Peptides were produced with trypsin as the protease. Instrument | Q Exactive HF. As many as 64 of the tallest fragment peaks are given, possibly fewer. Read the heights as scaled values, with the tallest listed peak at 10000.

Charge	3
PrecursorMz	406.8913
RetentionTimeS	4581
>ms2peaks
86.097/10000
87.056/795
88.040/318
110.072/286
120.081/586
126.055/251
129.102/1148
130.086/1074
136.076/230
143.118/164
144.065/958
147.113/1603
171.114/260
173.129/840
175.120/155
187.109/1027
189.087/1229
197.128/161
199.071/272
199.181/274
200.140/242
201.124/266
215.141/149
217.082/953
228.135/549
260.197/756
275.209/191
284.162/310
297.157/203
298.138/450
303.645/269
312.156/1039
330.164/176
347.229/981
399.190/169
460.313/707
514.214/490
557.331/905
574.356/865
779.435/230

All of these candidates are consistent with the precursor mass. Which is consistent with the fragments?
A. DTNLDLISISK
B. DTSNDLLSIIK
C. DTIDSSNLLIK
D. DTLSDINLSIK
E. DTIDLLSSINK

The answer is D. Matched fragment ions of the b and y series: 3 for A, 4 for B, 4 for C, 7 for D and 3 for E.

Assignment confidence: confident
Annotated peaks:
- y_1, 147.11
- y_2, 260.20
- y_3, 347.23
- y_4, 460.31
- y_5, 574.36
- b_2, 217.08
- b_3, 330.16
- y_1-H2O, 129.10
- y_1-NH3, 130.09
- y_5-NH3, 557.33
- b_2-H2O, 199.07
- b_3-H2O, 312.16
- b_4-H2O, 399.19
- b_5-H2O, 514.21
- a_1, 88.04
- a_2, 189.09
- LS-CO internal, 173.13
- TL-H2O internal, 197.13
- IN-CO internal, 200.14
- LS internal, 201.12
- TL internal, 215.14
- IN internal, 228.14
- Imm-L/I, 86.10
- Imm-N, 87.06